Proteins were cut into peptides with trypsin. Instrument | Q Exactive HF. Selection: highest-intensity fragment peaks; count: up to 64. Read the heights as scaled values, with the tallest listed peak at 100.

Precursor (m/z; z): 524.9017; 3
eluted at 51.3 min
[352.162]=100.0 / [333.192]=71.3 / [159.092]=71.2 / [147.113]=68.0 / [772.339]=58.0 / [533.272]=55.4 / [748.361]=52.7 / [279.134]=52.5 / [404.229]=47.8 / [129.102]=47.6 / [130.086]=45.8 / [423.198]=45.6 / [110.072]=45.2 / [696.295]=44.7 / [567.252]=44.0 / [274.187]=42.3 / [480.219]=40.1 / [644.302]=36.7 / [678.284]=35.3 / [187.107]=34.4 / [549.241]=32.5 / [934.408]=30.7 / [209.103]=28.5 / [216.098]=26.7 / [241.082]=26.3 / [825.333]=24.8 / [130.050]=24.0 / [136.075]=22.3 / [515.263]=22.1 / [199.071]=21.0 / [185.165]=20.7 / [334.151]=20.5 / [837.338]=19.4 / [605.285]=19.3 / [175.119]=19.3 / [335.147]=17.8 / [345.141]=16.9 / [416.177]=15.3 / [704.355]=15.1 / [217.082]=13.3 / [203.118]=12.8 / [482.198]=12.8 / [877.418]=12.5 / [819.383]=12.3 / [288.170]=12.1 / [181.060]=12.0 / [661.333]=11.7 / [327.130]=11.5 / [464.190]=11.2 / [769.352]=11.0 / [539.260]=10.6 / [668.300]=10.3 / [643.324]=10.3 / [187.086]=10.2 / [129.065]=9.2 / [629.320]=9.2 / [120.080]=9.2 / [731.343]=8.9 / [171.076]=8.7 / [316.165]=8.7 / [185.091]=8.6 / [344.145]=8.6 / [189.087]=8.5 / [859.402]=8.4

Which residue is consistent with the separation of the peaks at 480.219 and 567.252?
Here the gap is 87.033, a match for serine (S) with its residue mass of 87.032.

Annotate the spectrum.
352.162,b3
333.192,y2
159.092,W immonium
147.113,y1
533.272,y4
748.361,y6
404.229,y3
129.102,y1-H2O
130.086,y1-NH3
423.198,b4
110.072,H immonium
696.295,b7
567.252,b6
480.219,b5
644.302,y5-NH3
678.284,b7-H2O
187.107,a2
549.241,b6-H2O
209.103,internal HA
216.098,internal SQ
825.333,b8
515.263,y4-H2O
199.071,internal SE-H2O
334.151,b3-H2O
345.141,internal ESQ
416.177,internal SQEA
217.082,internal SE
661.333,y5
327.130,internal ESQ-H2O
539.260,a6
668.300,a7
643.324,y5-H2O
129.065,internal AG
316.165,y2-NH3
189.087,internal SE-CO
859.402,y7-H2O

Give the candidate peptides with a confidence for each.
1. DVHAGSEESQEAWK (high)

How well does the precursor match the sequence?
The calculated m/z equals 524.9023; accordingly, the error equals -1.2 ppm.